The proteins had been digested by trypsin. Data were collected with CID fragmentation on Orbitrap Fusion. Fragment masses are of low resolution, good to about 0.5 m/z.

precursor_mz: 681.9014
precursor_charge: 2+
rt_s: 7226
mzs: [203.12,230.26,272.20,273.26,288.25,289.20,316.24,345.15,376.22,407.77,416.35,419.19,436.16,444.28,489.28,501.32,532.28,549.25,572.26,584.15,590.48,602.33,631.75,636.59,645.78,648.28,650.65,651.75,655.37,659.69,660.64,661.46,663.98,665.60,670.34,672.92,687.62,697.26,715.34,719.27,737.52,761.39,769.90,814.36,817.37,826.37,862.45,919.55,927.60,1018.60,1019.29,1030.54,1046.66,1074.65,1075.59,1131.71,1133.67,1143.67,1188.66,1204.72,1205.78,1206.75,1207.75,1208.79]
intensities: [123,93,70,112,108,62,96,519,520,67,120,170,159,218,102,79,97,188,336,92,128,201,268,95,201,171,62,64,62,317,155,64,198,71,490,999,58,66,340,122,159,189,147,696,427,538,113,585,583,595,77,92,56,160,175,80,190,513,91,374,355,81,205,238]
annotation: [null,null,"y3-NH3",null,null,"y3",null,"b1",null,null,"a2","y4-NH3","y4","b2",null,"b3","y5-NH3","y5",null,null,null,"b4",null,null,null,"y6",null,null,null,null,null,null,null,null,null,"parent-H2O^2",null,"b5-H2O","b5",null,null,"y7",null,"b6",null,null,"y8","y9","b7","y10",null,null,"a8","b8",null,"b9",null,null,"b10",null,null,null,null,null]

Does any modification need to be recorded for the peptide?
Yes, it is modified: a TMT 6/10/11-plex tag on the N-terminus.

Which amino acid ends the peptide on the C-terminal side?
Arginine (R)

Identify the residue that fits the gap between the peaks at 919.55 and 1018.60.
The spacing of 99.05 matches valine (V), whose residue mass is 99.07.

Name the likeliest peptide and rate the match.
- (tmt)-DVGTLVLFGGR | 99%

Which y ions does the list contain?
y3, y4, y5, y6, y7, y8, y9 and y10.

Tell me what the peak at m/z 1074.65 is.
The signal at m/z 1074.65 is annotated b8: the first 8 residues (DVGTLVLF), charge 1+.

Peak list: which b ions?
b1, b2, b3, b4, b5, b6, b7, b8, b9 and b10.

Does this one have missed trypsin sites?
The peptide contains none.